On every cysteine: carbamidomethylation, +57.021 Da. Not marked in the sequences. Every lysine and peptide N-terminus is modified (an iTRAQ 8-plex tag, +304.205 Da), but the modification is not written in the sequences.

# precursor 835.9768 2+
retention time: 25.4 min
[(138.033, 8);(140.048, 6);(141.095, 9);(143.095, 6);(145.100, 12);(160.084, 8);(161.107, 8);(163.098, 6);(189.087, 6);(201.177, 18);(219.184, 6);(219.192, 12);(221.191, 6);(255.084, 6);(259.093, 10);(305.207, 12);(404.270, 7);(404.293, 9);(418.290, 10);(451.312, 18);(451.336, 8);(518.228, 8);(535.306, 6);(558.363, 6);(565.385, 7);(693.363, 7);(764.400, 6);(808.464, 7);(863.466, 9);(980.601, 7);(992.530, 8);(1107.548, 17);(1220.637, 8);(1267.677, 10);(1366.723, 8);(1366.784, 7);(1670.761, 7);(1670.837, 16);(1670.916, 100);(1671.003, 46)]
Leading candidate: VCEAVEDLK
Confidence: 0.90
Modified residues: only the fixed ones
Precursor error: +13.2 ppm
Matched intensity: 21%
Bond coverage: 7 of 8
Residues the ladder does not order: C2-E3
Ion assignments:
[(138.033, 8) [none];(140.048, 6) [none];(141.095, 9) [none];(143.095, 6) [none];(145.100, 12) [none];(160.084, 8) [none];(161.107, 8) [none];(163.098, 6) [none];(189.087, 6) [none];(201.177, 18) [none];(219.184, 6) [none];(219.192, 12) [none];(221.191, 6) [none];(255.084, 6) [none];(259.093, 10) [none];(305.207, 12) [none];(404.270, 7) [none];(404.293, 9) [b1+];(418.290, 10) [none];(451.312, 18) [y1+];(451.336, 8) [none];(518.228, 8) [none];(535.306, 6) [none];(558.363, 6) [none];(565.385, 7) [none];(693.363, 7) [b3+];(764.400, 6) [b4+];(808.464, 7) [y4+];(863.466, 9) [b5+];(980.601, 7) [none];(992.530, 8) [b6+];(1107.548, 17) [b7+];(1220.637, 8) [b8+];(1267.677, 10) [y8+];(1366.723, 8) [none];(1366.784, 7) [none];(1670.761, 7) [none];(1670.837, 16) [none];(1670.916, 100) [none];(1671.003, 46) [none]]

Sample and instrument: The sample was sourced from Arachis hypogaea. For digestion, trypsin was used. The instrument used was TripleTOF 5600.